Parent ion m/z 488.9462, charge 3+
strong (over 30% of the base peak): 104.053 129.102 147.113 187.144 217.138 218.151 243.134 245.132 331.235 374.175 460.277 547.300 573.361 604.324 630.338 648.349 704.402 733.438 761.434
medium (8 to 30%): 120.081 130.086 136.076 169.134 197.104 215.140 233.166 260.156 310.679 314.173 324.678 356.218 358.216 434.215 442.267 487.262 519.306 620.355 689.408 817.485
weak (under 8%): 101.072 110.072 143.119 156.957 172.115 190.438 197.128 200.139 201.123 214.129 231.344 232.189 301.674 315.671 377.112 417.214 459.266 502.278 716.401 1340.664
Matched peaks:
y1: 147.113
y2: 218.151
y3: 331.235
y4: 460.277
y5: 573.361
y6: 704.402
y7: 817.485
b2: 214.129
b4: 434.215
b5: 547.300
b6: 648.349
b6 2+: 324.678
b7: 761.434
y1-H2O: 129.102
y1-NH3: 130.086
y2-H2O: 200.139
y2-NH3: 201.123
y4-H2O: 442.267
b2-NH3: 197.104
b6-H2O: 630.338
b6-H2O 2+: 315.671
a5: 519.306
a6: 620.355
a7: 733.438
int(LT-CO): 187.144
int(LT-H2O): 197.128
int(LT): 215.140
int(IM-CO): 217.138
int(IE): 243.134
int(IM): 245.132
int(ELA): 314.173
int(IEL): 356.218
int(IMI): 358.216
int(MIE): 374.175
int(LTIM): 459.266
int(IMIE): 487.262
Imm-M: 104.053
Imm-Y: 136.076
Rank 1: GRYGLTIMIELAK
Confidence in the match: very high
Mods: none
Bond coverage: 10 of 12
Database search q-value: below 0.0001
Order taken from the database: G1-R2, Y3-G4

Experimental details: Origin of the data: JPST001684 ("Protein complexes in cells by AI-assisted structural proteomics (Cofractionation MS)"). The sample originates from Bacillus subtilis subsp. subtilis str. 168. The sample: strain: 168. The proteins had been digested by trypsin. The measurements were made on Q Exactive.